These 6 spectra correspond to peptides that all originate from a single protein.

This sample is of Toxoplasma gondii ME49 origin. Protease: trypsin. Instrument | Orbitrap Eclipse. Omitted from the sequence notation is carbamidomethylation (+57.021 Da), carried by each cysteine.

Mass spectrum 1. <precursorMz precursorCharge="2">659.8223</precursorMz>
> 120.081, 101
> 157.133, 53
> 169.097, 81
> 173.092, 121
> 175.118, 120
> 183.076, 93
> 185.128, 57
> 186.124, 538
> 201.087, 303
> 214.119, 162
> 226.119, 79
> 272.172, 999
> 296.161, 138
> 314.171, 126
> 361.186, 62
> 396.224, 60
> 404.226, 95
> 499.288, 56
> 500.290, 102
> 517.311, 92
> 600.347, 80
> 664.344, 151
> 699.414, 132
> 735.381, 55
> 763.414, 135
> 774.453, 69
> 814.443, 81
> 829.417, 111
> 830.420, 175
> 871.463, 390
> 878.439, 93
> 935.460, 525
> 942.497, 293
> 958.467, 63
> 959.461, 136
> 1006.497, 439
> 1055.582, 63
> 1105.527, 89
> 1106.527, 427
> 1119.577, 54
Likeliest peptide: NVFESNQIDPR (confident, 99%)
Annotation:
175.118  y1
272.172  y2
829.417  y7
958.467  y8
1105.527  y9
214.119  b2
361.186  b3
186.124  a2
120.081  imm(F)
Probable second peptide in the scan: EALAGDVM[Oxidation]IQTR (2+, m/z 660.33): b2 201.087, b3 314.171, y3 404.226, y4 517.311, y5 664.344, y6 763.414, y7 878.439, y8 935.460, y9 1006.497, y10 1119.577

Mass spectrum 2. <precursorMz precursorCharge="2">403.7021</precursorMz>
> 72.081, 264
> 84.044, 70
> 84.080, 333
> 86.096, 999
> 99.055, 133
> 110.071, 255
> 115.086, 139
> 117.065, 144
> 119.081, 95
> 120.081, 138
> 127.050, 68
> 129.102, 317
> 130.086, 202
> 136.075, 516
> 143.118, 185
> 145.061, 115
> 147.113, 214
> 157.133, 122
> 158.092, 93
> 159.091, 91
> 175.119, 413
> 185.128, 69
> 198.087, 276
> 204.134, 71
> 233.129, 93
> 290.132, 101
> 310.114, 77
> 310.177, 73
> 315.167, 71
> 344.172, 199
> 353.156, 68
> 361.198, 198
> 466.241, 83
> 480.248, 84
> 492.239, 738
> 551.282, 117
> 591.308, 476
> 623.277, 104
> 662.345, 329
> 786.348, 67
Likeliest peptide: GSAVMWR (confident, 99%)
Annotation:
175.119  y1
361.198  y2
492.239  y3
591.308  y4
662.345  y5
145.061  b2
315.167  b4
158.092  y1-NH3
344.172  y2-NH3
127.050  b2-H2O
198.087  b3-H2O
117.065  a2
72.081  imm(V)
159.091  imm(W)

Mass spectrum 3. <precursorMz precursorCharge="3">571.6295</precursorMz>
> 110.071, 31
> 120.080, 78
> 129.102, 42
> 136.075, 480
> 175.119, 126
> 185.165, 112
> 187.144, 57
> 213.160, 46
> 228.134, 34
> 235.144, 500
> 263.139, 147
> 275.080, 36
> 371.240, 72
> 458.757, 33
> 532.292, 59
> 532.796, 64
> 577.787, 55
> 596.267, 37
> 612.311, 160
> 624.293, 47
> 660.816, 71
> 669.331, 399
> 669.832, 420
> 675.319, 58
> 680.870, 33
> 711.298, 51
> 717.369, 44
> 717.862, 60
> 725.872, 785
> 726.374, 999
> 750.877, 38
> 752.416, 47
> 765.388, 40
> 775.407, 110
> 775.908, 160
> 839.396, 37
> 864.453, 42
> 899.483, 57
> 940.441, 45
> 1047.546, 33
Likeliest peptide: YVINCFFNQRPVR (confident, 99%)
Annotation:
175.119  y1
371.240  y3
458.757  y7^2
532.292  y8^2
612.311  y9^2
669.331  y10^2
725.872  y11^2
775.407  y12^2
263.139  b2
752.416  y6-NH3
899.483  y7-NH3
660.816  y10-NH3^2
235.144  a2
185.165  internal VI-CO
213.160  internal VI
228.134  internal IN
275.080  internal NC
120.080  imm(F)
136.075  imm(Y)
532.796  y8^2 M+1
669.832  y10^2 M+1
726.374  y11^2 M+1
775.908  y12^2 M+1

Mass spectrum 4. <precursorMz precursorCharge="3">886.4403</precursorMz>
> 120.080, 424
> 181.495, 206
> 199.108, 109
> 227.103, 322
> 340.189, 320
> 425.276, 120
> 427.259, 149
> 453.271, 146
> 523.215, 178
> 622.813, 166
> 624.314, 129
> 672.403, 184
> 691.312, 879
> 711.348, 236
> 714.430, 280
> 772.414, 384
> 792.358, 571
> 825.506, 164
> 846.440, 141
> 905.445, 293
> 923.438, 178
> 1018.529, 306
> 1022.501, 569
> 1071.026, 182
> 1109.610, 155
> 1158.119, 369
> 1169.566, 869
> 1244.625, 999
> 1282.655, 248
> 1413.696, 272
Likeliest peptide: LMIHESPDVFIMPELLTPATCDK (confident, 99%)
Annotation:
523.215  y4
691.312  y6
792.358  y7
905.445  y8
1018.529  y9
1244.625  y11
622.813  y11^2
624.314  b5
711.348  b6
923.438  b8
1022.501  b9
1169.566  b10
1282.655  b11
1413.696  b12
199.108  internal TP
227.103  internal PE
340.189  internal PEL
425.276  internal LLTP
453.271  internal PELL
120.080  imm(F)

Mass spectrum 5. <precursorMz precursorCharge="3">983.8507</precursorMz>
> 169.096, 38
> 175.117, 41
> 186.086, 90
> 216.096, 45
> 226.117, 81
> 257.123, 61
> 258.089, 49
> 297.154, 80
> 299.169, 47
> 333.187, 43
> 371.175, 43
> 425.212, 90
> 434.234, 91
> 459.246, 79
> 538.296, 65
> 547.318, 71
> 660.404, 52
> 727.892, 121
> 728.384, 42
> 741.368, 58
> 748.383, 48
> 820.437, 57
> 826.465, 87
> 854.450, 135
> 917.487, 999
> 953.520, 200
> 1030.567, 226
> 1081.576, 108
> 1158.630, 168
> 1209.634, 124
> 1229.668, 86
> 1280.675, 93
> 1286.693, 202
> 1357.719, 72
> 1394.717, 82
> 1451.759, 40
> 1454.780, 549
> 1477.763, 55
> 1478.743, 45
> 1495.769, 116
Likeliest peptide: GQLAFSHLVQQANTPAGAQLPCLLTASR (confident, 99%)
Annotation:
175.117  y1
333.187  y3
434.234  y4
547.318  y5
660.404  y6
820.437  y7
917.487  y8
459.246  y8^2
1030.567  y9
1158.630  y10
1229.668  y11
1286.693  y12
1357.719  y13
1454.780  y14
727.892  y14^2
186.086  b2
299.169  b3
741.368  b7
854.450  b8
953.520  b9
1081.576  b10
1209.634  b11
1280.675  b12
1394.717  b13
1495.769  b14
748.383  b14^2
1477.763  b14-H2O
1478.743  b14-NH3
169.096  internal PA
216.096  internal NT
226.117  internal PAG
257.123  internal QQ
258.089  internal PC
297.154  internal PAGA
371.175  internal LPC
425.212  internal PAGAQ
538.296  internal PAGAQL

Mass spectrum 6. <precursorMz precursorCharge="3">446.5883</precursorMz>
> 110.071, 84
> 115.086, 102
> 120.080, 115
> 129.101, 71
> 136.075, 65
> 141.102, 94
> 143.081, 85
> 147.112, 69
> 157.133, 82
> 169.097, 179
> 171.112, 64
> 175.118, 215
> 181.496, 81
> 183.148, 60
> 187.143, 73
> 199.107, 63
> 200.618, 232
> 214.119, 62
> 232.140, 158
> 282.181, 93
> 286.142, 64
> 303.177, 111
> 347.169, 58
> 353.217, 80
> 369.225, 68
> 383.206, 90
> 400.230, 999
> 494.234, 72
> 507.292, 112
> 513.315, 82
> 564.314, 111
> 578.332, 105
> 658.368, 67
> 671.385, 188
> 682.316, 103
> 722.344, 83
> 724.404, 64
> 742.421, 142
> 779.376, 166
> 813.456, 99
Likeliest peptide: AATPALAAGTLPAGR (confident, 99%)
Annotation:
175.118  y1
232.140  y2
303.177  y3
400.230  y4
200.618  y4^2
513.315  y5
671.385  y7
742.421  y8
813.456  y9
143.081  b2
724.404  b9
383.206  y4-NH3
507.292  b6-H2O
578.332  b7-H2O
115.086  a2
141.102  internal PA-CO
169.097  internal PA
171.112  internal TP-CO
199.107  internal TP
282.181  internal PAL
353.217  internal PALA

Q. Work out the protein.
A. Oxidoreductase, 2OG-Fe(II) oxygenase family protein (TGME49_290920, S8G8I7).

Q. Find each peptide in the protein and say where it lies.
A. GQLAFSHLVQQANTPAGAQLPCLLTASR (223-250), AATPALAAGTLPAGR (331-345), LMIHESPDVFIMPELLTPATCDK (477-499), GSAVMWR (620-626), NVFESNQIDPR (627-637), YVINCFFNQRPVR (651-663).

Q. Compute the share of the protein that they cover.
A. Of 967 residues, they cover 97 (10%).